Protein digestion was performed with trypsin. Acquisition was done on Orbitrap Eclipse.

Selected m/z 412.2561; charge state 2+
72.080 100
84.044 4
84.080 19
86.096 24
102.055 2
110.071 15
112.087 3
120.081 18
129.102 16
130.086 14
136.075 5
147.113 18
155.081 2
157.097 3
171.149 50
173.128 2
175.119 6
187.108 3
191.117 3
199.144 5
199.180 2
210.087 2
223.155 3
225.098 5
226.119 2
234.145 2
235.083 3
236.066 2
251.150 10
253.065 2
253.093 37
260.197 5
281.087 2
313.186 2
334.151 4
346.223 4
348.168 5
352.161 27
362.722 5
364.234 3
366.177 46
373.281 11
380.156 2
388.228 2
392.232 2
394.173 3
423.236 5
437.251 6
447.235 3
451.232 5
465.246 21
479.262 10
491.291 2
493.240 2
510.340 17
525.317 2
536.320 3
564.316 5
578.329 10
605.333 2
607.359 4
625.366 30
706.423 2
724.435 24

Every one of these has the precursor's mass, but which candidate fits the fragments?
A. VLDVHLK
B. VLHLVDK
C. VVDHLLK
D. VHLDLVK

C

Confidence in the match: secure, 99%
Matched peaks:
| m/z | ion |
|---|---|
| 147.113 | y1 |
| 260.197 | y2 |
| 373.281 | y3 |
| 510.340 | y4 |
| 625.366 | y5 |
| 313.186 | y5++ |
| 724.435 | y6 |
| 362.722 | y6++ |
| 199.144 | b2 |
| 451.232 | b4 |
| 226.119 | b4++ |
| 564.316 | b5 |
| 129.102 | y1-H2O |
| 130.086 | y1-NH3 |
| 607.359 | y5-H2O |
| 706.423 | y6-H2O |
| 171.149 | a2 |
| 423.236 | a4 |
| 536.320 | a5 |
| 223.155 | int(HL-CO) |
| 225.098 | int(DH-CO) |
| 251.150 | int(HL) |
| 253.093 | int(DH) |
| 352.161 | int(VDH) |
| 364.234 | int(HLL) |
| 366.177 | int(DHL) |
| 465.246 | int(VDHL) |
| 479.262 | int(DHLL) |
| 72.080 | imm V |
| 84.080 | imm K-NH3 |
| 86.096 | imm L/I |
| 110.071 | imm H |